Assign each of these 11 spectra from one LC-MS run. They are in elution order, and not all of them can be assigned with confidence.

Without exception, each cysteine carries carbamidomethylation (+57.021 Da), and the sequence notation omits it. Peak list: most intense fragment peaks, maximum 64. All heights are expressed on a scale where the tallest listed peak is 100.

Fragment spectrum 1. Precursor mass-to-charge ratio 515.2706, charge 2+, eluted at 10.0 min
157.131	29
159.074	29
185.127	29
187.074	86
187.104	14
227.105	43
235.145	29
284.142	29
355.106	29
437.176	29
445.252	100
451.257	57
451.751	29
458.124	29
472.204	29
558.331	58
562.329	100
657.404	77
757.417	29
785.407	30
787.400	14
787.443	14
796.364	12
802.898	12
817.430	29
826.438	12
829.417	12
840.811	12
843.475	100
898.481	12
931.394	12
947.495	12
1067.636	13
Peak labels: 445.252 y4, 843.475 y8, 187.074 b2, 657.404 y6, 558.331 y5, 159.074 a2, 472.204 b5, 826.438 y8-NH3
Leading candidate: GEGEVLVNGR (90%)

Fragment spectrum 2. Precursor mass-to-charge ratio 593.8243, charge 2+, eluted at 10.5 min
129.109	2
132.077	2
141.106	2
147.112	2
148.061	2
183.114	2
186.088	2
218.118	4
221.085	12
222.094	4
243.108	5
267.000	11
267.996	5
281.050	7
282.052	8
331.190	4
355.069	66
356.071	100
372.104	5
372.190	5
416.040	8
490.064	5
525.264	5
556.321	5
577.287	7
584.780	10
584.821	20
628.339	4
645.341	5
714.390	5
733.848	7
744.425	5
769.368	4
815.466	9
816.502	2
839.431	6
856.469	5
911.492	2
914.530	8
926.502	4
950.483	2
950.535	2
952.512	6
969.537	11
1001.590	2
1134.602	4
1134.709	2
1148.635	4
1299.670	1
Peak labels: 584.821 p-H2O 2+, 969.537 b10, 815.466 y8, 914.530 y9, 839.431 b9-NH3, 952.512 b10-NH3, 744.425 y7, 525.264 b6-NH3, 372.190 b4, 856.469 b9, 628.339 y6-NH3, 186.088 b2
Leading candidate: QGSVAVKGEIQA (99%)

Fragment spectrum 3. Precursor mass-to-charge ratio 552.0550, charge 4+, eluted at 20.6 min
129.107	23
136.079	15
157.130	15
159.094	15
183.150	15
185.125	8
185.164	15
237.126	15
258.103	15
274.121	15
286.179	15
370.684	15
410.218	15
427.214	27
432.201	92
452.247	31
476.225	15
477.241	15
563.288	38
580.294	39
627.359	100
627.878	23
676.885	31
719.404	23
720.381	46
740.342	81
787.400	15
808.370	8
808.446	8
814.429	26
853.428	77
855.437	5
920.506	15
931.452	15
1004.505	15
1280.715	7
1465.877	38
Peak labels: 627.359 b12 2+, 740.342 y6, 853.428 y7, 563.288 y5-NH3, 1465.877 b14, 452.247 y4, 676.885 b13 2+, 427.214 y7 2+, 814.429 b8, 274.121 internal-IC
Leading candidate: KAVADESIKTPIVICQSFAK (90%)

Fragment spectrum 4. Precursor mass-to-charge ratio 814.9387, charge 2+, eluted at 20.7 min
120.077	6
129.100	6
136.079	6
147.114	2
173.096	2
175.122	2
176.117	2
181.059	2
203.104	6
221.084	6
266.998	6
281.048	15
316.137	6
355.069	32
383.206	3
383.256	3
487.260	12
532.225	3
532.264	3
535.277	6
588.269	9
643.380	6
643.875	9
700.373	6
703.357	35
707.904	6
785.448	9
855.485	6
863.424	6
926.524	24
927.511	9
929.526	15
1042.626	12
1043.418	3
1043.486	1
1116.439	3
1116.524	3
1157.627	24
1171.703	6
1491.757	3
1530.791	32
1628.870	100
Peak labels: 703.357 y7, 1157.627 y11, 926.524 b8, 929.526 y9, 1042.626 y10, 535.277 y5, 643.380 y12 2+, 707.904 y13 2+, 147.114 y1
Leading candidate: DVEKDLLLPATEGTK (99%)

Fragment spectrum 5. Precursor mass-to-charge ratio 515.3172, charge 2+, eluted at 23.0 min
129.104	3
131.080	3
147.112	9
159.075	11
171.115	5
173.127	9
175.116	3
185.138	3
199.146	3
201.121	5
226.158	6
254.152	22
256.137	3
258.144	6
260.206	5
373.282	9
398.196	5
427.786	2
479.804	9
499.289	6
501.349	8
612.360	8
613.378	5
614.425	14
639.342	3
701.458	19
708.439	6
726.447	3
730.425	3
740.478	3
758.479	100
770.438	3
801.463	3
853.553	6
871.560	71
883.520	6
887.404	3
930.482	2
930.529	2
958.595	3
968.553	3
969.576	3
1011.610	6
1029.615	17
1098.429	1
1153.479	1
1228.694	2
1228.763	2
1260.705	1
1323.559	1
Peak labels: 758.479 y7, 871.560 y8, 254.152 b3-H2O, 701.458 y6, 614.425 y5, 159.075 b2, 147.112 y1, 373.282 y3, 479.804 y9 2+, 501.349 y4, 258.144 internal-SLG, 883.520 b9, 853.553 y8-H2O, 171.115 internal-LG, 398.196 b5-H2O, 740.478 y7-H2O, 131.080 a2, 639.342 b7-H2O, 770.438 b8, 958.595 y9
Leading candidate: ASLGSLQLIK (99%)

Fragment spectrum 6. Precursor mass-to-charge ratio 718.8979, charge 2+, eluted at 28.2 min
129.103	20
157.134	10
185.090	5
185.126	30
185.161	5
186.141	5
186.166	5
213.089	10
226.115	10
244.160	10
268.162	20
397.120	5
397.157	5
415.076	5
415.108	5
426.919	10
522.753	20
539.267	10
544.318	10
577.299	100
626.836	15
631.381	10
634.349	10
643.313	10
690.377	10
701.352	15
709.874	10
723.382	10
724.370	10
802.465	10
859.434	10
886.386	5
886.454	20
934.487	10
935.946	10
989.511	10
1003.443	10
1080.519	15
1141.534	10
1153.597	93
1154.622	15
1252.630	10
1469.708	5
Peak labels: 577.299 y10 2+, 1153.597 y10, 185.126 b2, 886.454 y7, 626.836 y11 2+, 157.134 a2, 539.267 y4, 723.382 y6
Leading candidate: ALVPGLYLASNYR (90%)

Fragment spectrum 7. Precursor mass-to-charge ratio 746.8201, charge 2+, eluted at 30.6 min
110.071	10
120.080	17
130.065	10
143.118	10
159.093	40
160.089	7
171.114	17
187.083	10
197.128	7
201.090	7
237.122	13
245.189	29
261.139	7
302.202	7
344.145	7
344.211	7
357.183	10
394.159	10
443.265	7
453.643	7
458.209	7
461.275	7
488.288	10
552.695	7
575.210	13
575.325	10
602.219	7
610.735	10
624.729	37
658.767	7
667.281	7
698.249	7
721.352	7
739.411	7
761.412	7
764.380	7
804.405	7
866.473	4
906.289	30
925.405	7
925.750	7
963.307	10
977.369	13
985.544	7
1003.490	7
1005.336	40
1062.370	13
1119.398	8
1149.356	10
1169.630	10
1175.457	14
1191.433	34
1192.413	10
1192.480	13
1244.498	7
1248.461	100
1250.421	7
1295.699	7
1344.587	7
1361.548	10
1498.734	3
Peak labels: 1248.461 b10, 1005.336 b8, 159.093 imm W, 624.729 b10 2+, 1191.433 b9, 906.289 b7, 245.189 y2, 120.080 imm F, 171.114 internal-GI, 110.071 imm H, 143.118 internal-GI-CO, 488.288 y4, 1361.548 b11, 302.202 y3, 344.145 internal-EDV, 453.643 b7 2+
Leading candidate: FCHGCEDVWGII (90%)

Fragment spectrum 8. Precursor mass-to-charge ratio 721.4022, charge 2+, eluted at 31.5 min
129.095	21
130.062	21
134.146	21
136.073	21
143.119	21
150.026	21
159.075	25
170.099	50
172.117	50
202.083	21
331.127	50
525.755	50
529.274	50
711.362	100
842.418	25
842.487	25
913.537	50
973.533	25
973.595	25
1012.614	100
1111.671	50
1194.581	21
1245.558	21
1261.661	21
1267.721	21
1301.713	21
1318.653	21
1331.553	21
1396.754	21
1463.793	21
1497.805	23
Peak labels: 711.362 b7-H2O, 1012.614 y9, 331.127 b3, 913.537 y8, 1111.671 y10, 202.083 b2
Leading candidate: NSEVVSLLSQIPR (90%)

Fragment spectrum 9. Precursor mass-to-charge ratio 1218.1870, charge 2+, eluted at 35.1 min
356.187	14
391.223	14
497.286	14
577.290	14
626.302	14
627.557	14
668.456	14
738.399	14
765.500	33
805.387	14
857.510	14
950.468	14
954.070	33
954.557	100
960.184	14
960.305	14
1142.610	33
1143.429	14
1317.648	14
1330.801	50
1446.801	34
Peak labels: 1330.801 y12, 765.500 y7, 954.070 y18 2+, 668.456 y6
Leading candidate: ELGTQPPPVADPNLQLPPIILGR (60%)

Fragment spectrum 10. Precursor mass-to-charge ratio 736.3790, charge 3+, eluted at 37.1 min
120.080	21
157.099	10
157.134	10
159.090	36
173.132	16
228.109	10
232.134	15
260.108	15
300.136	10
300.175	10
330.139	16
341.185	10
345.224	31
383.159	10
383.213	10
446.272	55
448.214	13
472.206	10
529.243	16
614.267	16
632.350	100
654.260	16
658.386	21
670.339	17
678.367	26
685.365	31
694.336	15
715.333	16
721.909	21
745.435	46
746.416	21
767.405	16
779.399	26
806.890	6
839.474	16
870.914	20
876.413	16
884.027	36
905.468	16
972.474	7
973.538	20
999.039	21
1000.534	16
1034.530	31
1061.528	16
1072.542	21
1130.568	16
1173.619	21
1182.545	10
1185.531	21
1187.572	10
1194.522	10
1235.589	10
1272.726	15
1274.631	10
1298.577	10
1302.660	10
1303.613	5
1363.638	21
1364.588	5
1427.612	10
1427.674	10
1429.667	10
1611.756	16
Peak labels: 632.350 y5, 446.272 y4, 745.435 y6, 159.090 imm W, 1034.530 b10, 345.224 y3, 1363.638 b13, 1173.619 y10, 973.538 y8, 330.139 internal-GNGT, 905.468 b9, 1302.660 y11
Leading candidate: VYLGNGTSLEAEEVLWTIGR (90%)

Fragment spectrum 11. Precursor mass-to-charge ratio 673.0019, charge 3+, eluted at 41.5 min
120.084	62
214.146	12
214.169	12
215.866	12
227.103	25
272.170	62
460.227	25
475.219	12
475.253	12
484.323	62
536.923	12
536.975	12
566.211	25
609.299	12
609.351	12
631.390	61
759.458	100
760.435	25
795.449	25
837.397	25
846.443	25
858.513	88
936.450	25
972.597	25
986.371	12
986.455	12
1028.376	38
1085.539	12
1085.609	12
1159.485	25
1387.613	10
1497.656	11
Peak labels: 759.458 y6, 858.513 y7, 120.084 imm F, 272.170 y2, 484.323 y4, 631.390 y5, 1028.376 b9-H2O, 566.211 b5, 1159.485 b10
Leading candidate: SDFESSYETLVQFVIPR (90%)

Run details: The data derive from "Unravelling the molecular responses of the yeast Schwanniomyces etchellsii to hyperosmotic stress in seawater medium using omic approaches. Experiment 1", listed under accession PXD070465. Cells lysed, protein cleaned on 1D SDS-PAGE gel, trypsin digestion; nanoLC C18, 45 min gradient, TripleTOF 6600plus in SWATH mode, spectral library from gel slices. Sample conditions: organism: Schwanniomyces etchellsii; strain: CECT 11406; material: yeast cells. Protein digestion was performed with trypsin. The data come from TripleTOF 6600+.